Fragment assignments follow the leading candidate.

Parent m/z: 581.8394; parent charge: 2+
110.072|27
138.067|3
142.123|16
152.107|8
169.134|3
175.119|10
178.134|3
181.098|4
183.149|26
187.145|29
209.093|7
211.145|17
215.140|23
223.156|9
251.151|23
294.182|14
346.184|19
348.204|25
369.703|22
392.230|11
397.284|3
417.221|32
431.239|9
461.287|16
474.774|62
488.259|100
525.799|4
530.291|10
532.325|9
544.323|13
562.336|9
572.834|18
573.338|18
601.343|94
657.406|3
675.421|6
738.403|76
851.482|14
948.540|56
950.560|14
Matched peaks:
| m/z | ion |
|---|---|
| 175.119 | y1 |
| 346.184 | y3 |
| 417.221 | y4 |
| 488.259 | y5 |
| 601.343 | y6 |
| 738.403 | y7 |
| 369.703 | y7 2+ |
| 851.482 | y8 |
| 948.540 | y9 |
| 474.774 | y9 2+ |
| 215.140 | b2 |
| 562.336 | b5 |
| 675.421 | b6 |
| 294.182 | b3-H2O |
| 544.323 | b5-H2O |
| 657.406 | b6-H2O |
| 187.145 | a2 |
| 572.834 | parent-H2O 2+ |
| 183.149 | PL-CO internal |
| 211.145 | PL internal |
| 223.156 | LH-CO internal |
| 251.151 | LH internal |
| 348.204 | PLH internal |
| 461.287 | PLHL internal |
| 532.325 | PLHLA internal |
| 110.072 | immonium H |
| 573.338 | parent-H2O 2+ iso1 |
Possible sequences:
  LTPLHLAAGNR (99%)
Chemical formula: C51H87N17O14 | Mass error: +2.1 ppm | Share of listed intensity explained: 89% | Bonds covered: 8 of 10 | Source protein: Ankyrin repeat domain-containing protein 49 (ANKRD49, Q8WVL7) | Protein's organism: Homo sapiens | Observed mass: 1161.664 Da

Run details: Origin (species): Homo sapiens. MS2 fragmentation method: HCD.